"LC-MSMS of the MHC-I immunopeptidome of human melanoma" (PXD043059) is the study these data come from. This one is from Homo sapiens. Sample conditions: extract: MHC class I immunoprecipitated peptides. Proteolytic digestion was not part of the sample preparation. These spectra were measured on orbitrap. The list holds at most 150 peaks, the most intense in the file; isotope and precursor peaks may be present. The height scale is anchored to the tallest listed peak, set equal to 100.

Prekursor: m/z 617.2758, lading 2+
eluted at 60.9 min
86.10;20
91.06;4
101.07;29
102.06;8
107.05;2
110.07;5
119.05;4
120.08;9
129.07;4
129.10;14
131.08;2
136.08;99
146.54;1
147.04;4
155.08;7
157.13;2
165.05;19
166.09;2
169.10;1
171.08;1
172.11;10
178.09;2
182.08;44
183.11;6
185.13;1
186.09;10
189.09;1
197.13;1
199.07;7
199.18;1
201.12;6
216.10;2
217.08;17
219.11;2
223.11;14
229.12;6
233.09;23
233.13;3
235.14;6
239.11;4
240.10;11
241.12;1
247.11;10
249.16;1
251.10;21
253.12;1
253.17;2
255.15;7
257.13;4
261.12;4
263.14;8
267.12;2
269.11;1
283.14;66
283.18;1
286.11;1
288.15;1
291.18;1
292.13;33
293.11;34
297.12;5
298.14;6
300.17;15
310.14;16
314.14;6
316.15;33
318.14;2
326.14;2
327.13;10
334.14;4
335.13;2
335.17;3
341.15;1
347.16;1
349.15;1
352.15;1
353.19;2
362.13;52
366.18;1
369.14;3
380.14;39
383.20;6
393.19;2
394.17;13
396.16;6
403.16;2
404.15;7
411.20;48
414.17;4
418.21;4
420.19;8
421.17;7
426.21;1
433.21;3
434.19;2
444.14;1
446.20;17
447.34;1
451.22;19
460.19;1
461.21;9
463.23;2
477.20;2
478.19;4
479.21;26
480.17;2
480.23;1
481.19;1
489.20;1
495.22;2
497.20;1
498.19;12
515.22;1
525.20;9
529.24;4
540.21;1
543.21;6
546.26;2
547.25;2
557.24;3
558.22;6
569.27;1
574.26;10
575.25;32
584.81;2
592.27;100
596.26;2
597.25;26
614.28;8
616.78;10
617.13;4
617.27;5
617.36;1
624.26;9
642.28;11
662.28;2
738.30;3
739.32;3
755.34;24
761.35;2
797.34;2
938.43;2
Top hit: YSEVYPGQQY
Est. probability: 99%
Modified residues: none | Formula: C57H76N12O19 | Calculated mass: 1232.5350 Da | Share of listed intensity explained: 70% | Bond coverage: 7 of 9 | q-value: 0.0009
Assigned peaks:
182.08	y1
310.14	y2
495.22	y4
592.27	y5
755.34	y6
251.10	b2
380.14	b3
479.21	b4
642.28	b5
292.13	y2-H2O
293.11	y2-NH3
420.19	y3-H2O
421.17	y3-NH3
478.19	y4-NH3
575.25	y5-NH3
738.30	y6-NH3
233.09	b2-H2O
362.13	b3-H2O
624.26	b5-H2O
223.11	a2
352.15	a3
451.22	a4
614.28	a5
155.08	int. PG
186.09	int. GQ
189.09	int. SE-CO
199.07	int. SE-H2O
201.12	int. EV-CO
217.08	int. SE
229.12	int. EV
233.13	int. YP-CO
235.14	int. VY-CO
257.13	int. QQ
261.12	int. YP
263.14	int. VY
283.14	int. PGQ
298.14	int. SEV-H2O
314.14	int. GQQ
316.15	int. SEV
318.14	int. YPG
411.20	int. PGQQ
446.20	int. YPGQ
101.07	imm. Q
102.06	imm. E
136.08	imm. Y